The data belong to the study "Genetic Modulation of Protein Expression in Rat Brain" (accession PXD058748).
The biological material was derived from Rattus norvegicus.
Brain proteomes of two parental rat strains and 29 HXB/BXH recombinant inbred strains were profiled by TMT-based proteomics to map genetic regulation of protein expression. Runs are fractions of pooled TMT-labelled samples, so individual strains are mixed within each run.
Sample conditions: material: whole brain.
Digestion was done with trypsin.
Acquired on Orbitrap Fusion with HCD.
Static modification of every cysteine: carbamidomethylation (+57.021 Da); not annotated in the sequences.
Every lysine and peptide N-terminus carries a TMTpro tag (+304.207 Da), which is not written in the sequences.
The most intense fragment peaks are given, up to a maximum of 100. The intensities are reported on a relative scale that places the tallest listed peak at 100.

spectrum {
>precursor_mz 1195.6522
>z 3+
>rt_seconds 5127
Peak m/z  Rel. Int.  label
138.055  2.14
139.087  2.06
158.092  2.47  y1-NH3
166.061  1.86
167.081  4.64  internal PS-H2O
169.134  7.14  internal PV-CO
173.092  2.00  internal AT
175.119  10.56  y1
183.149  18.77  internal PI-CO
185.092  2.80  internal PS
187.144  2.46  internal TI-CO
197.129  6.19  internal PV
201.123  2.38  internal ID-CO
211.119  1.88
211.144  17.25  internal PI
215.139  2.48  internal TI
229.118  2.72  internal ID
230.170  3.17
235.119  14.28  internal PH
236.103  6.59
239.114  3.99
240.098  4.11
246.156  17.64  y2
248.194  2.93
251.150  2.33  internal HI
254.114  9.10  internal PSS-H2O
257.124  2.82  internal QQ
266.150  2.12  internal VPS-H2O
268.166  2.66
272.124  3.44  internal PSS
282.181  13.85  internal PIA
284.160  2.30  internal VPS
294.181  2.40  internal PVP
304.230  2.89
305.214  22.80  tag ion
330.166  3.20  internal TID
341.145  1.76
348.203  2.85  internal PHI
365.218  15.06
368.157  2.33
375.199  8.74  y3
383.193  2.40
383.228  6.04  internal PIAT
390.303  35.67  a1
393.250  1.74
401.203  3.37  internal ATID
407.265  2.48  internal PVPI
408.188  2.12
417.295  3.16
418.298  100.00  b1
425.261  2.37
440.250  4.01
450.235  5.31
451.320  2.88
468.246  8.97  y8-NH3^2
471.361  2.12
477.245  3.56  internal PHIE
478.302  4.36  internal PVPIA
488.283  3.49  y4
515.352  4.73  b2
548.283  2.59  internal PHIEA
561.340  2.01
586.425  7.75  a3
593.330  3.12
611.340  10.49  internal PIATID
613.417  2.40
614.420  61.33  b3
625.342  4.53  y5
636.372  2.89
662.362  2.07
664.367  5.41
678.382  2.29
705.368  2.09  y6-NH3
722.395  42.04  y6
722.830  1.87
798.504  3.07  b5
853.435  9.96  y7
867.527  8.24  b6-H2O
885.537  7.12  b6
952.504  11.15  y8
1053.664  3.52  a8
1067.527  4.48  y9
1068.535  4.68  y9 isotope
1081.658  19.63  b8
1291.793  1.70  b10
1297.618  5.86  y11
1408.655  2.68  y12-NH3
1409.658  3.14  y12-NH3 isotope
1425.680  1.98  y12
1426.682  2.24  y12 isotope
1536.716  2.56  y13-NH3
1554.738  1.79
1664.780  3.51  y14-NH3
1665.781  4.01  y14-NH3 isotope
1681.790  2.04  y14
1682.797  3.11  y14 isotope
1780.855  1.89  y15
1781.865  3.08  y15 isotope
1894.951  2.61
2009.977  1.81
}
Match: IPVPSSPVPIATIDLVQQQTEDVMPHIEAR
Conf.: 99%
Formula: C153[13C]7H263N39[15N]2O49S; Monoisotopic mass: 3583.9245 Da; From protein: Major facilitator superfamily domain-containing protein 6 (Mfsd6, A6INV8); Protein positions: 642-671; Taxon: Rattus norvegicus; Measured neutral mass: 3583.935 Da; Order taken from the database: P4-S5, P7-V8, P9-I10, A11-L15, T20-E21